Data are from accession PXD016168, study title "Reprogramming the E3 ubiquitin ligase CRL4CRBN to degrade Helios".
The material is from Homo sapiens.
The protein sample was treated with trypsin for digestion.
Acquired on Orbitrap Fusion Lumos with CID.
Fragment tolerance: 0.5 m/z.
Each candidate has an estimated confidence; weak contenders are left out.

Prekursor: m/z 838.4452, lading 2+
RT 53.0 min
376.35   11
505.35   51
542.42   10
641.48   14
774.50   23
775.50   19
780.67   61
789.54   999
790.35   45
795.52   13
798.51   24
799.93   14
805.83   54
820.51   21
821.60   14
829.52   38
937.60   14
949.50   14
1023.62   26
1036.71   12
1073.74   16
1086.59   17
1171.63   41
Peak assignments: y1+ 376.35, y2+ 505.35, b8+ 1171.63, b3-H3PO4+ 542.42, b4-H3PO4+ 641.48, b8-H3PO4+ 1073.74, prec-H3PO4++ 789.54, prec-H2O++ 829.52
Likeliest peptide: [TMT6plex]-RSS[Phospho]VVFADEK[TMT6plex]
Assignment confidence: 0.45
Not ruled out: [TMT6plex]-RS[Phospho]SVVFADEK[TMT6plex] [0.40]
Too few site-determining ions to place the modification firmly.